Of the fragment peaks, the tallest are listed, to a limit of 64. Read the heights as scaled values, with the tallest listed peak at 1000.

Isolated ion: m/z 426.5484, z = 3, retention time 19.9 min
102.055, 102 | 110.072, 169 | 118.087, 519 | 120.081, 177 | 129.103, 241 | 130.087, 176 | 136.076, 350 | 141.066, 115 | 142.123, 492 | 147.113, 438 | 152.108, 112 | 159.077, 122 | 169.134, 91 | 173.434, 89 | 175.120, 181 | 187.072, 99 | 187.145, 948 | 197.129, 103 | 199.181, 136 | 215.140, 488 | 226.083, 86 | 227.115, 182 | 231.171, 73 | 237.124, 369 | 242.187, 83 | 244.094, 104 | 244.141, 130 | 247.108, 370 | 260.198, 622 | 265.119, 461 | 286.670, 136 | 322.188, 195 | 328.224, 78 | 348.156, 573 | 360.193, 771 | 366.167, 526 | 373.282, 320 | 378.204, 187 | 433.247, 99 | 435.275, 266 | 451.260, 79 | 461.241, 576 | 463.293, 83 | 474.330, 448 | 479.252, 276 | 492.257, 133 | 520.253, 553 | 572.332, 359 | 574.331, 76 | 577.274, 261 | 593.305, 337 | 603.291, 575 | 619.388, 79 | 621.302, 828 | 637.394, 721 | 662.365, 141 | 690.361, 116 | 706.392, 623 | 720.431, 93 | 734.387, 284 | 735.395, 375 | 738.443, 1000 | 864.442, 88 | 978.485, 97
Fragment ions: [(102.055, "E immonium"), (110.072, "H immonium"), (120.081, "F immonium"), (136.076, "Y immonium"), (175.120, "y1"), (286.670, "y4^2"), (322.188, "y2"), (435.275, "y3"), (572.332, "y4"), (735.395, "y5"), (864.442, "y6"), (978.485, "y7")]
Hits:
1) LGENEYHLFR | probable
PTMs: none; Calculated mass: 1276.6200 Da; Precursor mass error: +2.6 ppm; Explained intensity: 13%; Backbone bonds with an ion: 7 of 9; Precursor neutral mass: 1276.623 Da; Residues whose order the peaks leave open: L1-E3
Looks chimeric with: ITYTLIK [z=2] - y1 147.113, b2 215.140, y2 260.198, y3 373.282, b3 378.204, y4 474.330, b4 479.252, y5 637.394, y6 738.443

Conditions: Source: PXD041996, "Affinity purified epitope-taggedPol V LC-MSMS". Sample: Arabidopsis thaliana. The sample: strain: T87 cell line; material: cultured cells; genotype: stably expressing 3xFLAG-10xHis-NRPE1 and GFP; extract: anti-FLAG affinity purified Pol V complex; medium: JPL3 medium. Digestion enzyme: trypsin. Instrument used: Q Exactive. Fragmentation used: HCD.